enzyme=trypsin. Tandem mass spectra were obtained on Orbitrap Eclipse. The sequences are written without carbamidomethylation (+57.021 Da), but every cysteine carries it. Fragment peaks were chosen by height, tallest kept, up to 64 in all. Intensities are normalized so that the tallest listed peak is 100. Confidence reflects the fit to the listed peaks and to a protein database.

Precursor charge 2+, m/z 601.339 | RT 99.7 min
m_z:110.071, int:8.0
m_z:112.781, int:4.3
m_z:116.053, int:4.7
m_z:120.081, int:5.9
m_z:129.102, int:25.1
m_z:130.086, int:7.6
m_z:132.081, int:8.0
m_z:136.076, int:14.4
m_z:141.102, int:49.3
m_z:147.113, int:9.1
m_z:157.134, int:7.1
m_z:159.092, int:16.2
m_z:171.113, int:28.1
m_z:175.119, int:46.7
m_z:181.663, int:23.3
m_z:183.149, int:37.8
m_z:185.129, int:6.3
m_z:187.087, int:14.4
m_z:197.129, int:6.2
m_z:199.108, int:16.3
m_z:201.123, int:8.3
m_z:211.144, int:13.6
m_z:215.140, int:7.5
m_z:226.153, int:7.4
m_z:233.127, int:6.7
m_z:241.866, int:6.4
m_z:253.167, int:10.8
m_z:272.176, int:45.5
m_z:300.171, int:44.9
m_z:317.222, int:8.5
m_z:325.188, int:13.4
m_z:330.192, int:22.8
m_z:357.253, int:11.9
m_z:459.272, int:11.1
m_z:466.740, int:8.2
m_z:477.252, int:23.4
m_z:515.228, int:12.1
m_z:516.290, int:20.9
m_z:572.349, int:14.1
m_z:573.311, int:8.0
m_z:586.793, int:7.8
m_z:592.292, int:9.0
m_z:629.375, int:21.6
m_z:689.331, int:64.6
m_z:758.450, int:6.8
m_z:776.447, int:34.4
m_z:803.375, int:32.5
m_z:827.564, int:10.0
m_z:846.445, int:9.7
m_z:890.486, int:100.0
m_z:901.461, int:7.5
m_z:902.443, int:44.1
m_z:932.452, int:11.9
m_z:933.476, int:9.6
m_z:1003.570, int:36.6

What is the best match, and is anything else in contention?
  TPINFINVQR	99%

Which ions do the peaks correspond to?
Imm-F = 120.081, a2+ = 171.113, y1+ = 175.119, b2+ = 199.108, int PIN = 325.188, y4+ = 516.290, y5+ = 629.375, y6+ = 776.447, y7+ = 890.486, y8+ = 1003.570